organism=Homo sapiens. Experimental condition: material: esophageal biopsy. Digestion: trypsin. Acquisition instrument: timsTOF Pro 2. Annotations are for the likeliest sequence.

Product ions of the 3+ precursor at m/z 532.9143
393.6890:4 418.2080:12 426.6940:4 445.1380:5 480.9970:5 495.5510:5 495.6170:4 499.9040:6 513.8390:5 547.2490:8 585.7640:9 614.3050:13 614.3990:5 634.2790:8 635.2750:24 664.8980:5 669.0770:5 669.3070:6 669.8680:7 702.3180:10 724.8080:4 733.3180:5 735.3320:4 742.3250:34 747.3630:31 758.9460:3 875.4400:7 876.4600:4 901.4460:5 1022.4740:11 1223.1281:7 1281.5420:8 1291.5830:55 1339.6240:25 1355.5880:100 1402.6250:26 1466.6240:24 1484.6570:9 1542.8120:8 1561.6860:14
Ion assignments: {"y3": 418.2080, "y4": 547.2490, "y5": 634.2790, "y11-H2O 2+": 669.3070, "y12-H2O 2+": 733.3180, "y12 2+": 742.3250, "y6": 747.3630, "y8": 1022.4740, "y10-NH3": 1281.5420, "y11": 1355.5880, "y12-NH3": 1466.6240}
Best candidate: LQGEM(+15.99)M(+15.99)KLSEENR (99%)
Mods: oxidation on M5 and oxidation on M6
Monoisotopic mass: 1595.7283 Da
Share of listed intensity explained: 46%
Cleavages seen: 7 of 12
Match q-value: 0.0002
Source protein: Vesicle-associated membrane protein-associated protein A (VAPA, Q9P0L0)
Residues: 182-194
Taxon: Homo sapiens
Neutral mass: 1595.721 Da
Order not shown by the fragments: G3-M5, M6-K7, E11-R13